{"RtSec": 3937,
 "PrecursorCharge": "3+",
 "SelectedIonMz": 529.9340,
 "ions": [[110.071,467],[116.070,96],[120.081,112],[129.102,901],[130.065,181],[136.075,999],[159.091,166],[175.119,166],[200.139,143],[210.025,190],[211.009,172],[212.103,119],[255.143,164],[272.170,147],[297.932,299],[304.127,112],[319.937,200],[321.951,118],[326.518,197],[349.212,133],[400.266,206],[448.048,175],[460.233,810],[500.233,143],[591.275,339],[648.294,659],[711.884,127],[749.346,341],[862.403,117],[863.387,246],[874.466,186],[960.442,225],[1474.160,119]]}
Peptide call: AKKNWPNTGMGMPR
Assignment confidence: 98%
Alternative assignments: -
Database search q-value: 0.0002
Residues the ladder does not order: A1-K2, K3-W5, G11-M12
Ions assigned: 460.233 (y(4)), 648.294 (y(6)), 749.346 (y(7)), 591.275 (y(5)), 863.387 (y(8)), 960.442 (y(9)), 175.119 (y(1)), 159.091 (immonium W), 255.143 (y(2)-NH3), 272.170 (y(2)), 200.139 (b(2))

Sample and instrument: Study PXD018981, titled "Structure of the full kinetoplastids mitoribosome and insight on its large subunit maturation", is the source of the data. The study covers Leishmania tarentolae and Trypanosoma cruzi cruzi. The digesting enzyme was trypsin. Mass spectrometer: Q Exactive.